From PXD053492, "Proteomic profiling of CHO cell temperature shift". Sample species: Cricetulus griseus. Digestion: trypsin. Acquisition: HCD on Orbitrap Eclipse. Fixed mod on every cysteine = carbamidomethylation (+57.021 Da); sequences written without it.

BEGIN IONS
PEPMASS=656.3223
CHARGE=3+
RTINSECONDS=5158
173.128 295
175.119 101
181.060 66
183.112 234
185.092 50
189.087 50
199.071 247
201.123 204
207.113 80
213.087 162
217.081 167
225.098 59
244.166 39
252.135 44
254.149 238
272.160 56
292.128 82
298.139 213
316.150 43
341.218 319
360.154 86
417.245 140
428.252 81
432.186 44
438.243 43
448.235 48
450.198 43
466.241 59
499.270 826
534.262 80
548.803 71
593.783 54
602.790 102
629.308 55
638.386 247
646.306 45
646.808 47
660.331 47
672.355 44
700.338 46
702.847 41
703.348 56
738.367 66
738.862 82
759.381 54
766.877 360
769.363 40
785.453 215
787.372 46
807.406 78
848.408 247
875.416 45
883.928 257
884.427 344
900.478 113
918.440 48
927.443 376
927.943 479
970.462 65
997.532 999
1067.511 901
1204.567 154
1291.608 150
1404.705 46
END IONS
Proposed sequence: ISAYGALSHPYFQDLER
Certainty: very strong, 99%
Close rivals: n/a
Theoretical neutral mass: 1965.9585 Da
Explained intensity: 55%
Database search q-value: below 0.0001
Measured neutral mass: 1965.945 Da
Peaks accounted for: {"a2": 173.13, "y1": 175.12, "b2-H2O": 183.11, "b2": 201.12, "int SH": 225.10, "a3": 244.17, "b3-H2O": 254.15, "b3": 272.16, "int AYG": 292.13, "y3": 417.25, "y8²⁺": 534.26, "y9-H2O²⁺": 593.78, "y9²⁺": 602.79, "y10²⁺": 646.31, "y10²⁺+i": 646.81, "y5": 660.33, "y11²⁺": 702.85, "y11²⁺+i": 703.35, "y12²⁺": 738.37, "y12²⁺+i": 738.86, "y13²⁺": 766.88, "y6": 807.41, "y14²⁺": 848.41, "y15-NH3²⁺": 875.42, "y15²⁺": 883.93, "y15²⁺+i": 884.43, "y16-H2O²⁺": 918.44, "y16²⁺": 927.44, "y16²⁺+i": 927.94, "y7": 970.46, "y8": 1067.51, "y9": 1204.57, "y10": 1291.61}
Further peaks fit a co-eluting peptide: ESVPDFPLSPPK, 2+, precursor 656.84. Ions: b2 217.08, b3 316.15, y3 341.22, y4 428.25, y6 638.39, y7 785.45, y8 900.48, y9 997.53